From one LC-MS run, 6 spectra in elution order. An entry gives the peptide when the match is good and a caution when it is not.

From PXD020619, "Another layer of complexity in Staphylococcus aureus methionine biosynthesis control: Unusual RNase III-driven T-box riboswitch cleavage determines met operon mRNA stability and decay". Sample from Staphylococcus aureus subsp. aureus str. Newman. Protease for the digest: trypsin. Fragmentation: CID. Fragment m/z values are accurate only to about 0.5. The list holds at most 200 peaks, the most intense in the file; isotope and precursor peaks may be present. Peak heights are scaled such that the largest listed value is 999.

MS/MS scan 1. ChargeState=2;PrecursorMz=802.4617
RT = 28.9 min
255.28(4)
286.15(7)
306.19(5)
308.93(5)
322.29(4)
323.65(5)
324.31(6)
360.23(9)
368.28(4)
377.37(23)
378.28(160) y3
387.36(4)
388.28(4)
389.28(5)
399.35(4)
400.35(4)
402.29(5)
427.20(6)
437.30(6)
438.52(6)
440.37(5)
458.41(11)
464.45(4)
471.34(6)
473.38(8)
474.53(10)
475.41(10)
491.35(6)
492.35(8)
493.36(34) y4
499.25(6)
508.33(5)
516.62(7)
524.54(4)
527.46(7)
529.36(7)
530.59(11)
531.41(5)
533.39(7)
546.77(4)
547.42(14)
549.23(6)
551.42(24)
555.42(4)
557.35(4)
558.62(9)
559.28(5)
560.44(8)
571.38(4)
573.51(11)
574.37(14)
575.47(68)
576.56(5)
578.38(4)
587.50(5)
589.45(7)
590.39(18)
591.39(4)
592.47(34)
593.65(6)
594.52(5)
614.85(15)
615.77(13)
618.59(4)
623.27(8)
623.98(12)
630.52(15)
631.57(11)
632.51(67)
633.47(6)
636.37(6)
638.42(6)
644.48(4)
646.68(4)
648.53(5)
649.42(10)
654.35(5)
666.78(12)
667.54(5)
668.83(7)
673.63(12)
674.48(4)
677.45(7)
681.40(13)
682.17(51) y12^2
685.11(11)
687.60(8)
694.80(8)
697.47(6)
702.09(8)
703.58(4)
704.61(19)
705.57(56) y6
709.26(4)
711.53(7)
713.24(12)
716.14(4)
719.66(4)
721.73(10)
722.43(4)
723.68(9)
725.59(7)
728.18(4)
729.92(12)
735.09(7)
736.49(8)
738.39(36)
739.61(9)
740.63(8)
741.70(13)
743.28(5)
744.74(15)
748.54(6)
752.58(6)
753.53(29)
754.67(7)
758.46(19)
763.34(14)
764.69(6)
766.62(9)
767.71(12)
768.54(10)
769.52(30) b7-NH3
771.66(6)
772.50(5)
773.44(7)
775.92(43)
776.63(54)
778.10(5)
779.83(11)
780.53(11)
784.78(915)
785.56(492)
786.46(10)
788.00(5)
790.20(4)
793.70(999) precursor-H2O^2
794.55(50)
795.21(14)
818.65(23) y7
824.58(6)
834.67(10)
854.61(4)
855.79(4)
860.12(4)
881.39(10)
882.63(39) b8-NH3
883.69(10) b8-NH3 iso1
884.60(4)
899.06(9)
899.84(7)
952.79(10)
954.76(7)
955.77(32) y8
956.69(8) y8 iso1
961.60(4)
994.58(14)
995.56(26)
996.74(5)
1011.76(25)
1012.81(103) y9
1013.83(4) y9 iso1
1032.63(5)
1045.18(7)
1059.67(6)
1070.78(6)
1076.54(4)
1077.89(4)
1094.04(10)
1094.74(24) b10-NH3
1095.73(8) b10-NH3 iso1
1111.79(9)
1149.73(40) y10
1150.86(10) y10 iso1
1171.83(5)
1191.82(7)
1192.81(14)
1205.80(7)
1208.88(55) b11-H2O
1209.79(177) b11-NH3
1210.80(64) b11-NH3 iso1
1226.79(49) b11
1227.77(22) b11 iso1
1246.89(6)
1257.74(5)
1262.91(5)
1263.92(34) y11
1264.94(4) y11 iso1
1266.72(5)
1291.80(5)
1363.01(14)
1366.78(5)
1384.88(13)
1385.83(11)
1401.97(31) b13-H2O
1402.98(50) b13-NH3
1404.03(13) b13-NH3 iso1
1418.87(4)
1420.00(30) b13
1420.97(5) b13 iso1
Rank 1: QLVNHGHILVDGK[+8.0142]R[+10.0083]
Chance of being right: 99%
Competing matches: -
Theoretical neutral mass: 1602.9073 Da
Bonds covered: 10 of 13
Protein match: Small ribosomal subunit protein uS4 (rpsD, A6QHQ3)
Protein positions: 112-125
Protein's organism: Staphylococcus aureus

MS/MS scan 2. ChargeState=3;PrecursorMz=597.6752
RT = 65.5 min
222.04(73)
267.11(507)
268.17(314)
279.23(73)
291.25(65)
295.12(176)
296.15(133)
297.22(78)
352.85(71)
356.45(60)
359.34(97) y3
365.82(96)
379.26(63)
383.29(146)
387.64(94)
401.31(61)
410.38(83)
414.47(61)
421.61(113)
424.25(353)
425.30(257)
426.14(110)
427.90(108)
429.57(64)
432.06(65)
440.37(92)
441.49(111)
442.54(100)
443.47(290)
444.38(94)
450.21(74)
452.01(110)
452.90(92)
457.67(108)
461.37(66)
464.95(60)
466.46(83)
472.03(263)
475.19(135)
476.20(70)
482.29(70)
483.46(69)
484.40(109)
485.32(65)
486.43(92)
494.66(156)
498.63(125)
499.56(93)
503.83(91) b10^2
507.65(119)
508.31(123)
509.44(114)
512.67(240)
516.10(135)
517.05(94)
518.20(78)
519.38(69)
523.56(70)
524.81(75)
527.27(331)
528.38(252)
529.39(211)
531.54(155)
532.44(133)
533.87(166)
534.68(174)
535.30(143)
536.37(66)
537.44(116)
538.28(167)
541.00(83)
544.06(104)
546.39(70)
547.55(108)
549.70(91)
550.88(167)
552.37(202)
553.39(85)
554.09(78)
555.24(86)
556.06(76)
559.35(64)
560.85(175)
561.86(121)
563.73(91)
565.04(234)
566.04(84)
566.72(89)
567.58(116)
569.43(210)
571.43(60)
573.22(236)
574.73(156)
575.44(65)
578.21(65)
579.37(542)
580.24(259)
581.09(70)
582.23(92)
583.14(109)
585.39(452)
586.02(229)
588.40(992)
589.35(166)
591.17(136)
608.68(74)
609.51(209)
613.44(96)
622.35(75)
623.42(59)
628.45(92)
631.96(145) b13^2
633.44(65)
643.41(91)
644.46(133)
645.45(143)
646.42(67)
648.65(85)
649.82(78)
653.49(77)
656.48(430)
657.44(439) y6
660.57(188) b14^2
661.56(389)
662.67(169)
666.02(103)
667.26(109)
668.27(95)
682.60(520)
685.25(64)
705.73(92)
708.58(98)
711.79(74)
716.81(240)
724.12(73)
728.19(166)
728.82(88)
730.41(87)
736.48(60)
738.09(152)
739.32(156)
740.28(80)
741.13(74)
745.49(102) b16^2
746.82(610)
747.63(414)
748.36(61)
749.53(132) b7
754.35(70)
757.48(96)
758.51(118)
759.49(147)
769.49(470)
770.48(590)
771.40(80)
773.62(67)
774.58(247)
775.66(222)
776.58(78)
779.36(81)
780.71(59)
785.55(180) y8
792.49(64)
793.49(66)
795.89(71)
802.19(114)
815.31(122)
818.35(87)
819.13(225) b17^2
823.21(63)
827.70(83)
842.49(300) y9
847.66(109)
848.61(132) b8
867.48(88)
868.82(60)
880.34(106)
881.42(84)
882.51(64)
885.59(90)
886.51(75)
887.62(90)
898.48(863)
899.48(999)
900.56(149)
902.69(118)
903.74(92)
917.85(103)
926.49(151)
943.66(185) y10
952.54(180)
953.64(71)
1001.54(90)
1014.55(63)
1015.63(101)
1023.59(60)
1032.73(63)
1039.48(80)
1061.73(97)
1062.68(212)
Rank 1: TNNK[+8.0142]VALVTGGAQGIGFK[+8.0142]
Chance of being right: 99%
Competing matches: -
Theoretical neutral mass: 1790.0021 Da
Bonds covered: 10 of 17
Protein match: Diacetyl reductase [(S)-acetoin forming] (butA, P66775)
Protein positions: 2-19
Protein's organism: Staphylococcus aureus

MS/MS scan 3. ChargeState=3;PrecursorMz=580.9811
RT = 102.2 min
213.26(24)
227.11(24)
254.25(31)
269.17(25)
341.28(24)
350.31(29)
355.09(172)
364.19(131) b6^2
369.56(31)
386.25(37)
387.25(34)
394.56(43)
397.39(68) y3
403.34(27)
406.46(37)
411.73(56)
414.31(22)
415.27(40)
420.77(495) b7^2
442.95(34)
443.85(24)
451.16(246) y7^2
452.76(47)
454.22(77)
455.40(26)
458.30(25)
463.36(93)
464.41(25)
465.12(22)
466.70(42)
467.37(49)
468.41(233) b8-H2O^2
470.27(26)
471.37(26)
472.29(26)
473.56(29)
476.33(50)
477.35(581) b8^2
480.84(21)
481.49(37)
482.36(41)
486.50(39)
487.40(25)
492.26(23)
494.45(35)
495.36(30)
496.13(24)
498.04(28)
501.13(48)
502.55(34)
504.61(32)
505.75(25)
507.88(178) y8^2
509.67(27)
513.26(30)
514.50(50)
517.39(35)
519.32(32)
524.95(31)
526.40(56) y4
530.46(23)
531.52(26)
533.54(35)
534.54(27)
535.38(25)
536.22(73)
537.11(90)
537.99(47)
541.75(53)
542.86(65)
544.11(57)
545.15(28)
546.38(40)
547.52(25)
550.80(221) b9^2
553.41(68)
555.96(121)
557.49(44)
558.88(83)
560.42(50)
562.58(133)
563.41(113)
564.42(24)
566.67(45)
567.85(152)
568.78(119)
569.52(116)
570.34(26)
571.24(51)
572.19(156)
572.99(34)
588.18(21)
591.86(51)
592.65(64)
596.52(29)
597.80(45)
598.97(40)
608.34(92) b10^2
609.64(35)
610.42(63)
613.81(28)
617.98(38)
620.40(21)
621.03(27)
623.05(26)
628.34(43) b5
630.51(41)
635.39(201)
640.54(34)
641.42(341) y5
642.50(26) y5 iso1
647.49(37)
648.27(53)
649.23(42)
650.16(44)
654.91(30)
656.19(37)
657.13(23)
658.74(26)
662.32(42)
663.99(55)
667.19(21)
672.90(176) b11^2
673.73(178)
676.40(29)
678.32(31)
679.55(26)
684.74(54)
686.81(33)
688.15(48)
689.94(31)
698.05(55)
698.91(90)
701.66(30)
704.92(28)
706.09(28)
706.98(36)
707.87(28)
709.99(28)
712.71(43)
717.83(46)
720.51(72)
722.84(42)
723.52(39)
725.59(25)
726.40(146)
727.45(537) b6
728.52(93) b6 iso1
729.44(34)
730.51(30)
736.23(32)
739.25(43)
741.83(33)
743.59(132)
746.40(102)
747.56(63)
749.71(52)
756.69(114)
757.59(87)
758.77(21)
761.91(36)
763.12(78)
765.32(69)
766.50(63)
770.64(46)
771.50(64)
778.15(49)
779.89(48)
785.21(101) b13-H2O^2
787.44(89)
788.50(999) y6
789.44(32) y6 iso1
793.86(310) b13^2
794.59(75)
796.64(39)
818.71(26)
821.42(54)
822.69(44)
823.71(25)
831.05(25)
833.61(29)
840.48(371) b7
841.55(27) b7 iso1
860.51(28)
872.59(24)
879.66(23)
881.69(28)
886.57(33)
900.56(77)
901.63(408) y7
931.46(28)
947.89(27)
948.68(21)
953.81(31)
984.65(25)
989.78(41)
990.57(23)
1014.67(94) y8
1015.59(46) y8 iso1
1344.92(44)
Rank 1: R[+10.0083]NPYSVILFDEIEK[+8.0142]
Chance of being right: 99%
Competing matches: -
Theoretical neutral mass: 1739.9213 Da
Bonds covered: 8 of 13
Protein match: ATP-dependent Clp protease ATP-binding subunit ClpL (clpL, Q99R88)
Protein positions: 521-534
Protein's organism: Staphylococcus aureus

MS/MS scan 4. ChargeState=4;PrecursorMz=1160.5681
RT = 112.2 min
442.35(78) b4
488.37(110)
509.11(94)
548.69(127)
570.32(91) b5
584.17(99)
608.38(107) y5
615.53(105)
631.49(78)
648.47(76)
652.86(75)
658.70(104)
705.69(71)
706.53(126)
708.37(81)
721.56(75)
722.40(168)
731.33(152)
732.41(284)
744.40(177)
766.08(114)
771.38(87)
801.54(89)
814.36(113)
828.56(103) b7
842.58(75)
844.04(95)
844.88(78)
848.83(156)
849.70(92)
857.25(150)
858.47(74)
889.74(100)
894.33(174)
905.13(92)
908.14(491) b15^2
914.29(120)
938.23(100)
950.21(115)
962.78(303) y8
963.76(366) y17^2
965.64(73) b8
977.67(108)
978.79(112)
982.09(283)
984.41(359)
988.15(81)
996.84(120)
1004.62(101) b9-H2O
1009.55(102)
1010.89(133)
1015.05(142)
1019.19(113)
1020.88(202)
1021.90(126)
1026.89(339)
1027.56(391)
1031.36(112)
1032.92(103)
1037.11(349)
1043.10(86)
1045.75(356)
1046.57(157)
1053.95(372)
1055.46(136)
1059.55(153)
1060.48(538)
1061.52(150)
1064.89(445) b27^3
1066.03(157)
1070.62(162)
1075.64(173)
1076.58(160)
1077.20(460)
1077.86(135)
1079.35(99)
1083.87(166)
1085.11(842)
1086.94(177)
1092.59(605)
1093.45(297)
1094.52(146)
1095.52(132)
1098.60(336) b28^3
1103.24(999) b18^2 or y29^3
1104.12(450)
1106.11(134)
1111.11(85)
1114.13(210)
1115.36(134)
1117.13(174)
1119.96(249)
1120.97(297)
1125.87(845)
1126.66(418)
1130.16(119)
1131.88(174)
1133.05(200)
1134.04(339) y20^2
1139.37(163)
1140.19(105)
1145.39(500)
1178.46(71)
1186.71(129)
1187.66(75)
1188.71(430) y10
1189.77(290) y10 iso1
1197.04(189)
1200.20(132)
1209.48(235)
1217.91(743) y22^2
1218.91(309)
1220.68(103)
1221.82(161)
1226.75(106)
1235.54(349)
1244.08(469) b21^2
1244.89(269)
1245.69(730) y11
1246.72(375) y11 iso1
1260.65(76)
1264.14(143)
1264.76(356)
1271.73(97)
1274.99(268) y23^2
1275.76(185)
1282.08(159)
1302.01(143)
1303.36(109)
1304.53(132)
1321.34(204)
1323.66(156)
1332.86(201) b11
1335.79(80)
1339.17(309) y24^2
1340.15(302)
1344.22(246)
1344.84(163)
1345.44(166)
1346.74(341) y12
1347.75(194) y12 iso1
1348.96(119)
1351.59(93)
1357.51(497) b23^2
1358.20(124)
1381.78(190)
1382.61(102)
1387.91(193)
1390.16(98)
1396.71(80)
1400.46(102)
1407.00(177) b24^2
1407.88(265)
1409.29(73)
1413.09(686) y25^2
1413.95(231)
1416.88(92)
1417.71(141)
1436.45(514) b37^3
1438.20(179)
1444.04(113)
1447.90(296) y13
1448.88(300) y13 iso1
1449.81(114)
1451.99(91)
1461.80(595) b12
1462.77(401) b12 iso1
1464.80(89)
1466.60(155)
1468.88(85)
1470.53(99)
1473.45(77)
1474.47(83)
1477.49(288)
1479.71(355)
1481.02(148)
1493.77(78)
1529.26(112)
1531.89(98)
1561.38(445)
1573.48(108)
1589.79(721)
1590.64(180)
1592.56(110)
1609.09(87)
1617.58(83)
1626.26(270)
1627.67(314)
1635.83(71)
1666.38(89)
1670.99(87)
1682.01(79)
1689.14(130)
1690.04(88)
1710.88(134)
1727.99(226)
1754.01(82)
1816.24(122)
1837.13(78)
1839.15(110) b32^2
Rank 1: AKELKEEHGYFEPQQFENPANPEVHELTTGPELLQQFEGK selected as M+1
Chance of being right: 70%
Competing matches: AKELKEEHGYFEPQQFENPAN[+0.9840]PEVHELTTGPELLQQFEGK 10%; something else 20%

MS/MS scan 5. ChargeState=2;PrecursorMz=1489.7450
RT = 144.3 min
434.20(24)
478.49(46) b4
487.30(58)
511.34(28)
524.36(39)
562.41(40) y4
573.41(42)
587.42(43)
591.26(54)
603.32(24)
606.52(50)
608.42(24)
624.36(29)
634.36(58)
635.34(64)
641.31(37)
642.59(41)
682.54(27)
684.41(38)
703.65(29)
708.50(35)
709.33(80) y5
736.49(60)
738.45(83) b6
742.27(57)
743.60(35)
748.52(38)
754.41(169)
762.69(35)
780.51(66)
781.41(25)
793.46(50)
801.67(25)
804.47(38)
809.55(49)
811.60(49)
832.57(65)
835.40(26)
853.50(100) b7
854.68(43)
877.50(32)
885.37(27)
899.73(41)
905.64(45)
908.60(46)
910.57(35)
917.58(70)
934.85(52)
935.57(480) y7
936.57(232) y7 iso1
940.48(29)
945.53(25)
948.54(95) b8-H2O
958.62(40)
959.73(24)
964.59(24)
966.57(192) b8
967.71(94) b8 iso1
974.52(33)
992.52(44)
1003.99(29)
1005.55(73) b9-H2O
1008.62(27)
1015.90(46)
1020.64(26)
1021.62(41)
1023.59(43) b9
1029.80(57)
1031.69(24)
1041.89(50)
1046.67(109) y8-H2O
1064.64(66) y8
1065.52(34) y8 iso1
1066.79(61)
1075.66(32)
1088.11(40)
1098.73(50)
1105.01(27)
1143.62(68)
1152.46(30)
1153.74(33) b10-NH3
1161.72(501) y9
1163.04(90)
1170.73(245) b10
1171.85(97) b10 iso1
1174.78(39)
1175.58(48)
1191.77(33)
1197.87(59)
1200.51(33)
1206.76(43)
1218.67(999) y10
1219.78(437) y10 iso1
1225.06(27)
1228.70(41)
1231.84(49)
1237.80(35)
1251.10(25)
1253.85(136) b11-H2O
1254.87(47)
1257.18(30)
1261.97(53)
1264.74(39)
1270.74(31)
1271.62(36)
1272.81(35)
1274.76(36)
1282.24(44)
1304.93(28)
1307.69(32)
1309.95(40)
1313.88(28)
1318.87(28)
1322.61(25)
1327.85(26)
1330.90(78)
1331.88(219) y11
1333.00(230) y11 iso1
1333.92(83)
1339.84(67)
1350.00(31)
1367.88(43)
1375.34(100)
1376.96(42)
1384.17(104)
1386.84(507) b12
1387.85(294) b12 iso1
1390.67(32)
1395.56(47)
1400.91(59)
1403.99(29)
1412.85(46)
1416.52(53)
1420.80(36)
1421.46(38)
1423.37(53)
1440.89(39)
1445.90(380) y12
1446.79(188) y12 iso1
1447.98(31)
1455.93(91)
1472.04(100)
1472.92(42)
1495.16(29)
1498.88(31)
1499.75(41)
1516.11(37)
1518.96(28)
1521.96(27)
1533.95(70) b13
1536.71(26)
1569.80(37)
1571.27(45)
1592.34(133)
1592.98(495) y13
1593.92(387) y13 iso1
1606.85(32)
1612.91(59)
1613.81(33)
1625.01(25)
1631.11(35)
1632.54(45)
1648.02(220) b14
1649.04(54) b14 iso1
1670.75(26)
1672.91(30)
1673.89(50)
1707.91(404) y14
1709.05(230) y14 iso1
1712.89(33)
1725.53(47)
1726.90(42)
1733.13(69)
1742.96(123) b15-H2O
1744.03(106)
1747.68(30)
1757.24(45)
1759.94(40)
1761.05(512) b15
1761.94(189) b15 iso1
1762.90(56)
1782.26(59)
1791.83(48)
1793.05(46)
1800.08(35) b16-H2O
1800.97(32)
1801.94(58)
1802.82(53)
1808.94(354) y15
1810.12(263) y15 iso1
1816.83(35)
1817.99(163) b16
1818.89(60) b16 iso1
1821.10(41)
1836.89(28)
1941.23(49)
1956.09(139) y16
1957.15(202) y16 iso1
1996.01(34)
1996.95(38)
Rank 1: VLK[+8.0142]EMEDLGFTDFNLGPEPEFFLFK[+8.0142]
Chance of being right: 99%
Competing matches: -
Theoretical neutral mass: 2977.4794 Da
Bonds covered: 16 of 24

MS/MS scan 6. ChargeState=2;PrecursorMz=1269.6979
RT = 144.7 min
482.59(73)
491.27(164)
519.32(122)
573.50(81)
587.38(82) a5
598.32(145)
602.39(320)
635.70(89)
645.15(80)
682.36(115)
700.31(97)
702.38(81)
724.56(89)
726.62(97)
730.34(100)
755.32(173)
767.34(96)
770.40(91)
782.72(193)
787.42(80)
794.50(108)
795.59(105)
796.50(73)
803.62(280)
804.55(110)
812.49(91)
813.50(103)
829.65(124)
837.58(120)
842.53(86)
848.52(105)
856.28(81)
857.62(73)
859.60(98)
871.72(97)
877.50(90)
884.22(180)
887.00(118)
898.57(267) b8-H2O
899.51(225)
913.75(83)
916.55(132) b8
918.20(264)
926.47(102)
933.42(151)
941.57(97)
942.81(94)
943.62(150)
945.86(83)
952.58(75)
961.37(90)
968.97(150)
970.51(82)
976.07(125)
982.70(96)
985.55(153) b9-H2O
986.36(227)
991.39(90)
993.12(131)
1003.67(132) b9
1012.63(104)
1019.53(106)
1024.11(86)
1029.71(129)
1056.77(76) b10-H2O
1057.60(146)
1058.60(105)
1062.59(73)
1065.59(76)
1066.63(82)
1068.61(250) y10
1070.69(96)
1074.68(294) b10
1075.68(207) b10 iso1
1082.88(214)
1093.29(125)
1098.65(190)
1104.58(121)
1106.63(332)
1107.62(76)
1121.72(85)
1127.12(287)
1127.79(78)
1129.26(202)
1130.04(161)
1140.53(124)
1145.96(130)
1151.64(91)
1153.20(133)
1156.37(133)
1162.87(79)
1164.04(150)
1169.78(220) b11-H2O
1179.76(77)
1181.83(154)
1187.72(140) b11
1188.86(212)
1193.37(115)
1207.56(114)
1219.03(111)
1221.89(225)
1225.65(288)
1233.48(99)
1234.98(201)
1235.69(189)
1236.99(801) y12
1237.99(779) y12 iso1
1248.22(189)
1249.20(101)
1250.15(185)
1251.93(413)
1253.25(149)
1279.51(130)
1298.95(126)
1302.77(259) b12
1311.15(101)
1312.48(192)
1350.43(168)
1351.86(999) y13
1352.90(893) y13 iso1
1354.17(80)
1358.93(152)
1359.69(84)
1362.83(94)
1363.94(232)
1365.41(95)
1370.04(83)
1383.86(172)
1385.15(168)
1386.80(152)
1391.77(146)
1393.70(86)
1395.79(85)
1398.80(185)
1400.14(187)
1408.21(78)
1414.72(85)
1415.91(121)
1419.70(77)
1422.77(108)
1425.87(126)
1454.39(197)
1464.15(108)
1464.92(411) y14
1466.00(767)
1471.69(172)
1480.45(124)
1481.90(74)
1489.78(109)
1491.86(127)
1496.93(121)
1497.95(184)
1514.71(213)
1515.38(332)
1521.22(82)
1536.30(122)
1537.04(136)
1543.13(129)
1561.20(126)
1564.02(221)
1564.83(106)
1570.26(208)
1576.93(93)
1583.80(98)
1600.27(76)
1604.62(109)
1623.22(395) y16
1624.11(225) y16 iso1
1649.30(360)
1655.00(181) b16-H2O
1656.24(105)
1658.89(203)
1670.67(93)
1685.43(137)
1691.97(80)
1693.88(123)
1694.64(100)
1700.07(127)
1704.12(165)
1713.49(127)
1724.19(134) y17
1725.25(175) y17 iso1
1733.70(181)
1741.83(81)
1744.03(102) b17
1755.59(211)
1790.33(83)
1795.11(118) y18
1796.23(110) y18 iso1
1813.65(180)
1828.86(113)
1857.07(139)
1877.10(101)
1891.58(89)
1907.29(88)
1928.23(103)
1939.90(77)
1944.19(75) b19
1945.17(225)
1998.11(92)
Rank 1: ILLC[+57.0215]DEATSALDPATTASILTLLK[+8.0142]
Chance of being right: 80%
Competing matches: something else 20%